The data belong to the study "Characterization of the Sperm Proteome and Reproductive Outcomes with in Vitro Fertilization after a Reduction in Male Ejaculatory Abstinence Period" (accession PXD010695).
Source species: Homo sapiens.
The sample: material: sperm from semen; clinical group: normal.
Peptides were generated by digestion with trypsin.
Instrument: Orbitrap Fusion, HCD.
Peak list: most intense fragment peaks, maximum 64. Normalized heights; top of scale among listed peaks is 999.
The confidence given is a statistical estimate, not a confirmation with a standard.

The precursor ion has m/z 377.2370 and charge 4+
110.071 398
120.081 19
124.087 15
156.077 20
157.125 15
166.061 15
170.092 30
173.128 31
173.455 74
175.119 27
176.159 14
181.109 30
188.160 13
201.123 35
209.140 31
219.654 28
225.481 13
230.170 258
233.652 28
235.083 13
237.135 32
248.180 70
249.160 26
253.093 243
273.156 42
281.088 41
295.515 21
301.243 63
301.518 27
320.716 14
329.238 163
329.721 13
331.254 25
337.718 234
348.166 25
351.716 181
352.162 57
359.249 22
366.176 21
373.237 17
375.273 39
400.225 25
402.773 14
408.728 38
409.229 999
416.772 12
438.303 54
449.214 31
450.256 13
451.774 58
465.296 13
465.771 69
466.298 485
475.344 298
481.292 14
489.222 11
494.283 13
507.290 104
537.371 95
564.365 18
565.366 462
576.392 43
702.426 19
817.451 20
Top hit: (tmt)-VHVHDLTVK(tmt)
ID confidence: 99%
Other possibilities: none
Calculated mass: 1504.9131 Da
Mass error: +3.8 ppm
Bond coverage: 7 of 8
Protein's organism: Homo sapiens
Precursor neutral mass: 1504.919 Da
Assignments: 475.344 = y(2) +VK(tmt); 576.392 = y(3) +T; 329.238 = b(1) +(tmt)-V; 466.298 = b(2) +H; 233.652 = b(2) 2+; 565.366 = b(3) +V; 702.426 = b(4) +H; 351.716 = b(4) 2+; 817.451 = b(5) +D; 409.229 = b(5) 2+; 273.156 = b(5) 3+; 465.771 = b(6) 2+ +L; 359.249 = y(1)-NH3; 400.225 = b(5)-H2O 2+; 507.290 = b(7)-H2O 2+; 301.243 = a(1); 438.303 = a(2); 537.371 = a(3); 173.128 = internal-TV-CO; 201.123 = internal-TV; 209.140 = internal-HV-CO; 237.135 = internal-HV; 253.093 = internal-HD; 352.162 = internal-VHD; 366.176 = internal-HDL; 489.222 = internal-HVHD; 110.071 = Imm-H; 230.170 = tag ion